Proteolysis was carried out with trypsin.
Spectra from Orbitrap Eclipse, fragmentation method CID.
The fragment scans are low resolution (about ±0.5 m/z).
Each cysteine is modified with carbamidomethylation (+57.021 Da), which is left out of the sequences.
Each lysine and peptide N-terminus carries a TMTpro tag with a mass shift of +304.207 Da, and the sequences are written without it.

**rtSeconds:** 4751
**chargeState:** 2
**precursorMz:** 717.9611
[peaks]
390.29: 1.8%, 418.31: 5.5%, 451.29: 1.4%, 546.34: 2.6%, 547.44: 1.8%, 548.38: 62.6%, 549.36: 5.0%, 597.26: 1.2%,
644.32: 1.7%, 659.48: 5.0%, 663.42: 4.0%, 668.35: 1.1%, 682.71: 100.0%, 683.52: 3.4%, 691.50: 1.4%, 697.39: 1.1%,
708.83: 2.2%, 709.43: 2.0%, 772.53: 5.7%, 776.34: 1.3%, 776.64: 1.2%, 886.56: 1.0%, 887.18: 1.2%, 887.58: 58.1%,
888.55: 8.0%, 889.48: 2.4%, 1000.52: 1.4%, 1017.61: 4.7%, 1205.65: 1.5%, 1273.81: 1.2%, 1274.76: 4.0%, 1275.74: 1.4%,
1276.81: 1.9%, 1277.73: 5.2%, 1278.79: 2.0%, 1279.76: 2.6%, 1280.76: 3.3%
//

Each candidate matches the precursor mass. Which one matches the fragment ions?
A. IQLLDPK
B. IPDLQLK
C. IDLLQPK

A: IQLLDPK. Matched b and y ions by option: 11 for A, 3 for B and 5 for C.

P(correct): 0.99
Fragment annotation: a1+ at 390.29, b1+ at 418.31, y1+ at 451.29, b2+ at 546.34, y2+ at 548.38, y2+ isotope at 549.36, b3+ at 659.48, y3+ at 663.42, b4+ at 772.53, b5+ at 887.58, b5+ isotope at 888.55, y6+ at 1017.61